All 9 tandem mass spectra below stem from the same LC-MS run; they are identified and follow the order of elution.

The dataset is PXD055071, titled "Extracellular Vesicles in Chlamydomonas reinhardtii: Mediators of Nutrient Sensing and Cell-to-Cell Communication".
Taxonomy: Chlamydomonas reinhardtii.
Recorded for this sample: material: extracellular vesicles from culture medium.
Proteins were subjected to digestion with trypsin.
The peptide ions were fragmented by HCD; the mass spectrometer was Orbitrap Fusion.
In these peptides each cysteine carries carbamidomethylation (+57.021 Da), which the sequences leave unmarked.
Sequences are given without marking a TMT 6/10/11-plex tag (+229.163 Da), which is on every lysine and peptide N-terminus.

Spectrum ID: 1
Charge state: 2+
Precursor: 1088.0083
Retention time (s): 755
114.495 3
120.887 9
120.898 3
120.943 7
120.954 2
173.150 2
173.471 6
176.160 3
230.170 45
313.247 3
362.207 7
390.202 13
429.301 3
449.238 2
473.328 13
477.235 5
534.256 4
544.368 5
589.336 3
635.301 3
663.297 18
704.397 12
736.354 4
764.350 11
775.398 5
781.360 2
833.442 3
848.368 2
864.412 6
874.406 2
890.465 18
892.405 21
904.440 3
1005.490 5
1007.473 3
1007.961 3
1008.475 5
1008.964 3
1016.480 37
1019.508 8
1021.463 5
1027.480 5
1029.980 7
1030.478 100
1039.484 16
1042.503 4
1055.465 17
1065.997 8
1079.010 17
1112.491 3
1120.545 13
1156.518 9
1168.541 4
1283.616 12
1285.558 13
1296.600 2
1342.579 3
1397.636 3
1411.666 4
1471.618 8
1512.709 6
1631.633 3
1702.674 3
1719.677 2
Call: CSGETQYTEGECAKP, probability 99%
Backbone bonds with an ion: 14 of 14
What each peak is:
| m/z | ion |
|---|---|
| 1030.478 | b14^2+ |
| 230.170 | tag ion |
| 892.405 | b6 |
| 663.297 | b4 |
| 890.465 | y6 |
| 1079.010 | prec-18^2+ |
| 1055.465 | b7 |
| 390.202 | b1 |
| 1285.558 | b9 |
| 1120.545 | y8 |
| 473.328 | y2 |
| 1283.616 | y9 |
| 704.397 | y4 |
| 764.350 | b5 |
| 1156.518 | b8 |
| 1471.618 | b11 |
| 1019.508 | y7 |
| 362.207 | a1 |
| 864.412 | a6 |
| 1512.709 | y11 |
| 1021.463 | b14-18^2+ |
| 544.368 | y3 |
| 477.235 | b2 |
| 1027.480 | a7 |
| 736.354 | a5 |
| 534.256 | b3 |
| 1411.666 | y10 |
| 1342.579 | b10 |
| 833.442 | y5 |
| 589.336 | int(CAK) |
| 1631.633 | b12 |
| 635.301 | a4 |
| 1702.674 | b13 |
| 429.301 | int(AK) |
| 874.406 | b6-18 |
| 449.238 | a2 |

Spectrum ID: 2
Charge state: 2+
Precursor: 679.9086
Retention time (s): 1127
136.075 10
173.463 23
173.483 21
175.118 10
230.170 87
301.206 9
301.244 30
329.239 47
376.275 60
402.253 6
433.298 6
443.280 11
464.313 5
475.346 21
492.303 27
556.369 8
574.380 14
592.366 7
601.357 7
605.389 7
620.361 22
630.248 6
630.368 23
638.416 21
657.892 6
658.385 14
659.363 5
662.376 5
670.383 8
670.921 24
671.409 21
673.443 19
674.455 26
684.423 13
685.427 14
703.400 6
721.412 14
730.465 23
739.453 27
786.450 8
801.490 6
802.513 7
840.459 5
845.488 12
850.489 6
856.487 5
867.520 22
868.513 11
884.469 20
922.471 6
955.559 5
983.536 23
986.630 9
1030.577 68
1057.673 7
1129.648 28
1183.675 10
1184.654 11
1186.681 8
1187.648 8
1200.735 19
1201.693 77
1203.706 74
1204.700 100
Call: VYQTYVK, probability 95%
Backbone bonds with an ion: 6 of 6
What each peak is:
| m/z | ion |
|---|---|
| 230.170 | tag ion |
| 1030.577 | y6 |
| 376.275 | y1 |
| 329.239 | b1 |
| 301.244 | a1 |
| 492.303 | b2 |
| 739.453 | y4 |
| 983.536 | b6 |
| 620.361 | b3 |
| 867.520 | y5 |
| 638.416 | y3 |
| 475.346 | y2 |
| 884.469 | b5 |
| 721.412 | b4 |
| 136.075 | Imm-Y |
| 592.366 | a3 |
| 850.489 | y5-17 |
| 703.400 | b4-18 |
| 464.313 | a2 |

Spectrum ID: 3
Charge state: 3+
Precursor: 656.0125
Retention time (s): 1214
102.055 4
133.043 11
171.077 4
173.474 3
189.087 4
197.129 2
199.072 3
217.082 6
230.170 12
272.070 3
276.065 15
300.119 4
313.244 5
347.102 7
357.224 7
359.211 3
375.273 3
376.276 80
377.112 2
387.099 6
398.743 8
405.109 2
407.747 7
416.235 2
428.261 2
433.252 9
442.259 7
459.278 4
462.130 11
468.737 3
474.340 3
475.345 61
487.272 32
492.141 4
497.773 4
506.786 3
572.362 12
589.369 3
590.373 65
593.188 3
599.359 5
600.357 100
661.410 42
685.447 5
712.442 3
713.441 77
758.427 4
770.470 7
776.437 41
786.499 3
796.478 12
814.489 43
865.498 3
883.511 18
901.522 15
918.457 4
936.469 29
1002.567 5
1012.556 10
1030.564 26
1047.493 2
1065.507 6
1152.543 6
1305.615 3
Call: EGAILTSECDADVK, probability 99%
Backbone bonds with an ion: 13 of 13
What each peak is:
| m/z | ion |
|---|---|
| 600.357 | b4 |
| 376.276 | y1 |
| 713.441 | b5 |
| 590.373 | y3 |
| 475.345 | y2 |
| 814.489 | b6 |
| 661.410 | y4 |
| 776.437 | y5 |
| 487.272 | b3 |
| 936.469 | y6 |
| 1030.564 | b8 |
| 883.511 | b7-18 |
| 901.522 | b7 |
| 276.065 | int(CD) |
| 230.170 | tag ion |
| 796.478 | b6-18 |
| 572.362 | y3-18 |
| 133.043 | Imm-C(cam) |
| 462.130 | int(CDAD) |
| 1012.556 | b8-18 |
| 347.102 | int(CDA) |
| 217.082 | int(SE) |
| 1152.543 | y8 |
| 1065.507 | y7 |
| 387.099 | int(ECD-18) |
| 1002.567 | a8 |
| 685.447 | a5 |
| 492.141 | int(SECD) |
| 189.087 | int(TS) |
| 171.077 | int(TS-18) |
| 758.427 | y5-18 |
| 918.457 | y6-18 |
| 459.278 | a3 |
| 102.055 | Imm-E |
| 786.499 | a6 |
| 199.072 | int(SE-18) |
| 468.737 | y6^2+ |
| 359.211 | b1 |
| 1305.615 | b10 |
| 377.112 | int(SEC) |
| 1047.493 | y7-18 |
| 405.109 | int(ECD) |
| 416.235 | b2 |

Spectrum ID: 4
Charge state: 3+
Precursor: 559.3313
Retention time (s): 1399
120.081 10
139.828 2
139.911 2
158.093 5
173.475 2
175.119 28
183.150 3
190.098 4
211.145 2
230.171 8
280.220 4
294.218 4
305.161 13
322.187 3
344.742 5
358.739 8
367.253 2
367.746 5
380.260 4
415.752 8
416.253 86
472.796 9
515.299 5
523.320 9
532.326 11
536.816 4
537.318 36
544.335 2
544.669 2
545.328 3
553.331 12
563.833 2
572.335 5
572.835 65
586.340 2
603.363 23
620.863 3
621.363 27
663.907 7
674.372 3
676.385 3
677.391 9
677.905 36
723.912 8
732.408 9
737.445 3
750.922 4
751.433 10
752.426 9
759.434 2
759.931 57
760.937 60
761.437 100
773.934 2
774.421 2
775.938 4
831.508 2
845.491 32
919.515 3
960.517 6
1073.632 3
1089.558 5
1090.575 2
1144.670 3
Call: KEDLEAPIFR, probability 99%
Backbone bonds with an ion: 9 of 9
What each peak is:
| m/z | ion |
|---|---|
| 416.253 | b3^2+ |
| 572.835 | b6^2+ |
| 537.318 | b5^2+ |
| 677.905 | b8^2+ |
| 845.491 | y7 |
| 175.119 | y1 |
| 621.363 | b7^2+ |
| 603.363 | y5 |
| 305.161 | y2-17 |
| 553.331 | prec-18^3+ |
| 532.326 | y4 |
| 120.081 | Imm-F |
| 751.433 | b9^2+ |
| 472.796 | b4^2+ |
| 732.408 | y6 |
| 230.171 | tag ion |
| 358.739 | b2^2+ |
| 960.517 | y8 |
| 1089.558 | y9 |
| 158.093 | y1-17 |
| 515.299 | y4-17 |
| 294.218 | b1^2+ |
| 1144.670 | b6 |
| 183.150 | int(PI-28) |
| 322.187 | y2 |
| 1073.632 | b5 |
| 211.145 | int(PI) |
| 586.340 | y5-17 |
| 831.508 | b3 |
| 563.833 | b6-18^2+ |

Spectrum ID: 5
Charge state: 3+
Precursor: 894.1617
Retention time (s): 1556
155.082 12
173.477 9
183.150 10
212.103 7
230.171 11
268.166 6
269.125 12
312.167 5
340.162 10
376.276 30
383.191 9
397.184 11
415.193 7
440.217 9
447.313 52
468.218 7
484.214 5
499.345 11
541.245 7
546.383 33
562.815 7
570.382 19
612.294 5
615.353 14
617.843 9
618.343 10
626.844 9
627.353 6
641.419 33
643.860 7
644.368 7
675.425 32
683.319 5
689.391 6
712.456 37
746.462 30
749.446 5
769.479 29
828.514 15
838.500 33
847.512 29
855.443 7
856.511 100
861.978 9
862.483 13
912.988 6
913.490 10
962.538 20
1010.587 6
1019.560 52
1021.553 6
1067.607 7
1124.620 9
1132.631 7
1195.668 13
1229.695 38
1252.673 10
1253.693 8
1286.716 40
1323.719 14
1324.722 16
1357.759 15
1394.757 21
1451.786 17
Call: VGLAAAGSPGGGAGAAGPLGDTAEVAK, probability 99%
Backbone bonds with an ion: 21 of 26
What each peak is:
| m/z | ion |
|---|---|
| 856.511 | b8 |
| 447.313 | y2 |
| 1019.560 | y8 |
| 1286.716 | y11 |
| 1229.695 | y10 |
| 712.456 | b6 |
| 546.383 | y3 |
| 838.500 | b8-18 |
| 641.419 | b5 |
| 675.425 | y4 |
| 746.462 | y5 |
| 376.276 | y1 |
| 847.512 | y6 |
| 769.479 | b7 |
| 1394.757 | b16 |
| 962.538 | y7 |
| 570.382 | b4 |
| 1451.786 | b17 |
| 1324.722 | b15 isotope |
| 828.514 | a8 |
| 1357.759 | y12 |
| 615.353 | y10^2+ |
| 1323.719 | b15 |
| 1195.668 | b13 |
| 269.125 | int(PGGG) |
| 155.082 | int(PG) |
| 499.345 | b3 |
| 397.184 | int(PGGGAG) |
| 230.171 | tag ion |
| 340.162 | int(PGGGA) |
| 913.490 | y19^2+ isotope |
| 1124.620 | b12 |
| 383.191 | int(PLGD) |
| 1067.607 | b11 |
| 643.860 | y11^2+ |
| 212.103 | int(PGG) |
| 912.988 | y19^2+ |
| 1010.587 | b10 |
| 268.166 | int(GPL) |

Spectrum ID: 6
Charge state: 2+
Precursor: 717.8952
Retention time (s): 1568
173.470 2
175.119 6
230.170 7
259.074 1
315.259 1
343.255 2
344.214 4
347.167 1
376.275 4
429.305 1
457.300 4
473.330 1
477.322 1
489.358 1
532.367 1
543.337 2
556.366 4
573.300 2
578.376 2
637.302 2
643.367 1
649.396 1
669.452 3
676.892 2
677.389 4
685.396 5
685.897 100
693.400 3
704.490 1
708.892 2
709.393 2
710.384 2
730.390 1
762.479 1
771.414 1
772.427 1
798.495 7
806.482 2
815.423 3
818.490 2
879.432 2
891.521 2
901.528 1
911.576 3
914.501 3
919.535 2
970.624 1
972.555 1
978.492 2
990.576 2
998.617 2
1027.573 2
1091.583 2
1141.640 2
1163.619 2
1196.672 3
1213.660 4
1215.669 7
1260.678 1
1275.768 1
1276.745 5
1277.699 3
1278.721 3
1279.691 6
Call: NLVLEISM[Oxidation]DR, probability 95%
Backbone bonds with an ion: 8 of 9
What each peak is:
| m/z | ion |
|---|---|
| 685.897 | prec-64^2+ |
| 230.170 | tag ion |
| 798.495 | b5 |
| 175.119 | y1 |
| 556.366 | b3 |
| 344.214 | b1 |
| 457.300 | b2 |
| 669.452 | b4 |
| 911.576 | b6 |
| 1196.672 | b9-64 |
| 815.423 | y7-64 |
| 914.501 | y8-64 |
| 709.393 | prec-17^2+ |
| 573.300 | y5-64 |
| 1091.583 | y9 |
| 708.892 | prec-18^2+ |
| 879.432 | y7 |
| 998.617 | b7 |
| 637.302 | y5 |
| 978.492 | y8 |
| 429.305 | a2 |
| 1260.678 | b9 |

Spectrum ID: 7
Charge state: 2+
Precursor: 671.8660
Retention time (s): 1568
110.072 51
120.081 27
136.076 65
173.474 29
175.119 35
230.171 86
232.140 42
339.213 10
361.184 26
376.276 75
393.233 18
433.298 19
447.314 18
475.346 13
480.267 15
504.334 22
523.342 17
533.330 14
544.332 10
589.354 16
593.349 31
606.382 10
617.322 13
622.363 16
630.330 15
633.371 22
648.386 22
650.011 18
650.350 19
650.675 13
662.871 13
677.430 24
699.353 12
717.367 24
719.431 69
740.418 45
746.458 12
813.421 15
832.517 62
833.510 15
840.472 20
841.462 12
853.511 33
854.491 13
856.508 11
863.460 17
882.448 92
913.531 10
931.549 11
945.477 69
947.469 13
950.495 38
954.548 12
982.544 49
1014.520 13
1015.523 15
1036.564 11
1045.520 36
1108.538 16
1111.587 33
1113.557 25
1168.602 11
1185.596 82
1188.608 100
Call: YSLFLEEGR, probability 98%
Backbone bonds with an ion: 7 of 8
What each peak is:
| m/z | ion |
|---|---|
| 230.171 | tag ion |
| 136.076 | Imm-Y |
| 982.544 | b6 |
| 740.418 | b4 |
| 232.140 | y2 |
| 950.495 | y8 |
| 175.119 | y1 |
| 1111.587 | b7 |
| 593.349 | b3 |
| 120.081 | Imm-F |
| 361.184 | y3 |
| 393.233 | b1 |
| 863.460 | y7 |
| 480.267 | b2 |
| 954.548 | a6 |
| 1168.602 | b8 |

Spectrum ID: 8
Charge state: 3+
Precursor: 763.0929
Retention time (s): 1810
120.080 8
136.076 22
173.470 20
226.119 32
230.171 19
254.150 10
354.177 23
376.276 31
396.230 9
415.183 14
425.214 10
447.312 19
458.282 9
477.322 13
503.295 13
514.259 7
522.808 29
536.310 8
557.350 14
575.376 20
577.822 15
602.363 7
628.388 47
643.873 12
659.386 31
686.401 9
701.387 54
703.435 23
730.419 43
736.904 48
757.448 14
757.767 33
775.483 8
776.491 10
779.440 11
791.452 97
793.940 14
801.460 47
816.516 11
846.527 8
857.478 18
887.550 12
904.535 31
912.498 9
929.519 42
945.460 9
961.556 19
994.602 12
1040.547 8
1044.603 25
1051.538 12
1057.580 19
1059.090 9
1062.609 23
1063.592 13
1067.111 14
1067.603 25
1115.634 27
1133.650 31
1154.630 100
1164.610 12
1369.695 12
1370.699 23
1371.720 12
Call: LDVAYLGTAPQQAAGVVTAGR, probability 99%
Backbone bonds with an ion: 15 of 20
What each peak is:
| m/z | ion |
|---|---|
| 1154.630 | y12 |
| 791.452 | b5 |
| 628.388 | b4 |
| 801.460 | y9 |
| 730.419 | y8 |
| 929.519 | y10 |
| 226.119 | int(PQ) |
| 1133.650 | b9 |
| 659.386 | y7 |
| 904.535 | b6 |
| 1115.634 | b9-18 |
| 1044.603 | b8-18 |
| 1062.609 | b8 |
| 354.177 | int(PQQ) |
| 136.076 | Imm-Y |
| 961.556 | b7 |
| 1057.580 | y11 |
| 230.171 | tag ion |
| 577.822 | y12^2+ |
| 557.350 | b3 |
| 503.295 | y5 |
| 425.214 | int(APQQ) |
| 458.282 | b2 |
| 912.498 | y10-17 |
| 1040.547 | y11-17 |
| 602.363 | y6 |

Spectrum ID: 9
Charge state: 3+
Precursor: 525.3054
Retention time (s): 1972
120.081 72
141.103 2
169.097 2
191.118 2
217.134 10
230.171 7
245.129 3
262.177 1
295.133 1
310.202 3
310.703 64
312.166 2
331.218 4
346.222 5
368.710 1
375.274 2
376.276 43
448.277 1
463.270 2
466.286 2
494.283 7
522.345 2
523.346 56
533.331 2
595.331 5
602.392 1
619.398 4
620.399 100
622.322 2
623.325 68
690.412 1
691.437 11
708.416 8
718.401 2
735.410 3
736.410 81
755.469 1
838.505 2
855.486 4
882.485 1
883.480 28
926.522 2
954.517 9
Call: TYEIFAPFK, probability 99%
Backbone bonds with an ion: 8 of 8
What each peak is:
| m/z | ion |
|---|---|
| 620.399 | y3 |
| 736.410 | b4 |
| 120.081 | Imm-F |
| 623.325 | b3 |
| 310.703 | y3^2+ |
| 523.346 | y2 |
| 376.276 | y1 |
| 883.480 | b5 |
| 691.437 | y4 |
| 217.134 | int(PF-28) |
| 954.517 | b6 |
| 708.416 | a4 |
| 494.283 | b2 |
| 230.171 | tag ion |
| 595.331 | a3 |
| 346.222 | y4^2+ |
| 855.486 | a5 |
| 331.218 | b1 |
| 245.129 | int(PF) |
| 141.103 | int(AP-28) |
| 838.505 | y5 |
| 718.401 | b4-18 |
| 169.097 | int(AP) |
| 926.522 | a6 |
| 466.286 | a2 |
| 602.392 | y3-18 |
| 262.177 | y2^2+ |